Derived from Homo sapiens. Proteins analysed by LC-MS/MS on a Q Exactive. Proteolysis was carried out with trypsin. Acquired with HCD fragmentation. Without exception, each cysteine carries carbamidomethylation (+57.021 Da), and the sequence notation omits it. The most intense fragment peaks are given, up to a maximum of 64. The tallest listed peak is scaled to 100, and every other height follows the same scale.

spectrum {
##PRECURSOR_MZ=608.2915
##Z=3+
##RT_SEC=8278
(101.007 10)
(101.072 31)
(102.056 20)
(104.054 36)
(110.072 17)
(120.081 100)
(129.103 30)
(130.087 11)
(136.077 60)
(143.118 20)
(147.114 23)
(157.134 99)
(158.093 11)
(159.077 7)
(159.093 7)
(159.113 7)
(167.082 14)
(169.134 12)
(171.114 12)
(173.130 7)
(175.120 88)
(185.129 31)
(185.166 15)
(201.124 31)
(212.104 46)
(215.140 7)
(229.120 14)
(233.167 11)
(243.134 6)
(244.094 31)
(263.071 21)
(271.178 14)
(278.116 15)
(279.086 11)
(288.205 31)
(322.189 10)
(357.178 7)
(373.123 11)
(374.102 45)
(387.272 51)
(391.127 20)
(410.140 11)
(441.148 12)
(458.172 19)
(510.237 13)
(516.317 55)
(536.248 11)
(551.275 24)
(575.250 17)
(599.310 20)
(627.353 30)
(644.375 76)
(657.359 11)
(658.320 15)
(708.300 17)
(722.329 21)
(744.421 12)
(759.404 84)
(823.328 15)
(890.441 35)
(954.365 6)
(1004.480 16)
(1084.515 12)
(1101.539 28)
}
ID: AIQDM[Oxidation]FPNMDQEVIR (99%)
PTMs: oxidation on M5
Chemical formula: C77H123N21O26S2
Calculated mass: 1821.8390 Da
Precursor error: +7.5 ppm
Intensity explained: 70%
Bonds covered: 11 of 14
Measured neutral mass: 1821.853 Da
Fragment assignments: 101.072 Q immonium, 102.056 E immonium, 104.054 M immonium, 120.081 F immonium, 157.134 a2, 158.093 y1-NH3, 175.120 y1, 185.129 b2, 201.124 EV-CO internal, 212.104 PN internal, 229.120 EV internal, 244.094 QD internal, 263.071 DM[Oxidation] internal, 271.178 y2-NH3, 288.205 y2, 357.178 IQD internal, 387.272 y3, 391.127 QDM[Oxidation] internal, 410.140 DM[Oxidation]F internal, 458.172 PNMD internal, 516.317 y4, 551.275 y9++, 575.250 b5, 627.353 y5-NH3, 644.375 y5, 658.320 b6-CH4SO, 722.329 b6, 759.404 y6, 890.441 y7, 1004.480 y8, 1084.515 y9-NH3, 1101.539 y9